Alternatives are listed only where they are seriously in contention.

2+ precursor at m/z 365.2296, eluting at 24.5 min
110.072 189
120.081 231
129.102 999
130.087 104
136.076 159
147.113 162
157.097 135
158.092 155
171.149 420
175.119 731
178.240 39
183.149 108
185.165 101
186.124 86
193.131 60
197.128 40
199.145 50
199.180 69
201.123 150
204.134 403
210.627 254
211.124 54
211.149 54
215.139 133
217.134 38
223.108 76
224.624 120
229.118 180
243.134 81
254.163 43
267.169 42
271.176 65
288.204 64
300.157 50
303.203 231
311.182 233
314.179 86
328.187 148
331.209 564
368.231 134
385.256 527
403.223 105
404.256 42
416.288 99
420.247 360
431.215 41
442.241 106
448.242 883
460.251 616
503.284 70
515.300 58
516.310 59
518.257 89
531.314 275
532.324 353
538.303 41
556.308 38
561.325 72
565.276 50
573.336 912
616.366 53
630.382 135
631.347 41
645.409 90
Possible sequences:
#1 VVDLVGK - 0.99
Elemental formula: C33H60N8O10
Calculated mass: 728.4432 Da
Explained intensity: 24%
Fragment assignments:
110.072 189 ?
120.081 231 ?
129.102 999 y1-H2O+
130.087 104 y1-NH3+
136.076 159 ?
147.113 162 y1+
157.097 135 ?
158.092 155 ?
171.149 420 a2+
175.119 731 ?
178.240 39 ?
183.149 108 ?
185.165 101 ?
186.124 86 y2-H2O+
193.131 60 ?
197.128 40 ?
199.145 50 b2+
199.180 69 ?
201.123 150 ?
204.134 403 y2+
210.627 254 ?
211.124 54 ?
211.149 54 ?
215.139 133 ?
217.134 38 ?
223.108 76 ?
224.624 120 ?
229.118 180 ?
243.134 81 ?
254.163 43 ?
267.169 42 ?
271.176 65 ?
288.204 64 ?
300.157 50 ?
303.203 231 y3+
311.182 233 ?
314.179 86 ?
328.187 148 ?
331.209 564 ?
368.231 134 ?
385.256 527 ?
403.223 105 ?
404.256 42 ?
416.288 99 y4+
420.247 360 ?
431.215 41 ?
442.241 106 ?
448.242 883 ?
460.251 616 ?
503.284 70 ?
515.300 58 ?
516.310 59 ?
518.257 89 ?
531.314 275 y5+
532.324 353 ?
538.303 41 ?
556.308 38 ?
561.325 72 ?
565.276 50 ?
573.336 912 ?
616.366 53 ?
630.382 135 y6+
631.347 41 ?
645.409 90 ?
Probable co-eluting peptide: RPGHIFPLR [z=3] - y1+ 175.119, b2+ 254.163, y2+ 288.204, b3+ 311.182, y3+ 385.256, b4+ 448.242, y4+ 532.324, b5+ 561.325, y5+ 645.409

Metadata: This sample is of Moorella thermoacetica ATCC 39073 origin. Experimental condition: strain: ATCC 39073. Digest: trypsin. The fragmentation method was HCD, and the measurements were made on Orbitrap Fusion Lumos.